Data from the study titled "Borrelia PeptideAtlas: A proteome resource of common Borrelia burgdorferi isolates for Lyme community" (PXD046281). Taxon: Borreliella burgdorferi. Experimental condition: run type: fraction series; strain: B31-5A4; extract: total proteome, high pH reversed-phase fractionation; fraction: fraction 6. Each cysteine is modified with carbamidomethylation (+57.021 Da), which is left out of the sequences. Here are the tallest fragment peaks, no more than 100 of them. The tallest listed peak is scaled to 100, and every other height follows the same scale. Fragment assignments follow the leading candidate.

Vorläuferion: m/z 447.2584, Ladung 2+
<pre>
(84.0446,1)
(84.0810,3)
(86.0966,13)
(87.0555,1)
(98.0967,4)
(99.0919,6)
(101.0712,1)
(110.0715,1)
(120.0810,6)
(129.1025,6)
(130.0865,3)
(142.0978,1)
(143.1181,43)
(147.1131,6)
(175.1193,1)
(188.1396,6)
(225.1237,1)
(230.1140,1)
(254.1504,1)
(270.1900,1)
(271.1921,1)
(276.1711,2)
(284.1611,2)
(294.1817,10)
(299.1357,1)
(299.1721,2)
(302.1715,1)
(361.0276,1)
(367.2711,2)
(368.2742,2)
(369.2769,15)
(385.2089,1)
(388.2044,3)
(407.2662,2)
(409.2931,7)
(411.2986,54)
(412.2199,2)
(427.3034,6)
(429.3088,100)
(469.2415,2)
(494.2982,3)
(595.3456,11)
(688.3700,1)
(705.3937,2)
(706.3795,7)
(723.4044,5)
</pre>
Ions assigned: [(147.1131, "y1+ +K"), (294.1817, "y2+ +F"), (595.3456, "y5+ +ITS"), (723.4044, "y6+ +Q"), (299.1721, "b2+ +[+42.0106]-KQ"), (129.1025, "y1-H2O+"), (130.0865, "y1-NH3+"), (276.1711, "y2-H2O+"), (705.3937, "y6-H2O+"), (706.3795, "y6-NH3+"), (143.1181, "a1+"), (284.1611, "internal ITS-H2O"), (302.1715, "internal ITS"), (84.0446, "Q-NH3 immonium"), (84.0810, "K-NH3 immonium"), (86.0966, "L/I immonium"), (101.0712, "Q immonium"), (120.0810, "F immonium")]
Proposed sequence: [+42.0106]-KQITSFK (prob. 98%)
Formula: C41H68N10O12; Monoisotopic mass: 892.5018 Da; Intensity explained: 35%; Bond coverage: 4 of 6; Observed mass: 892.502 Da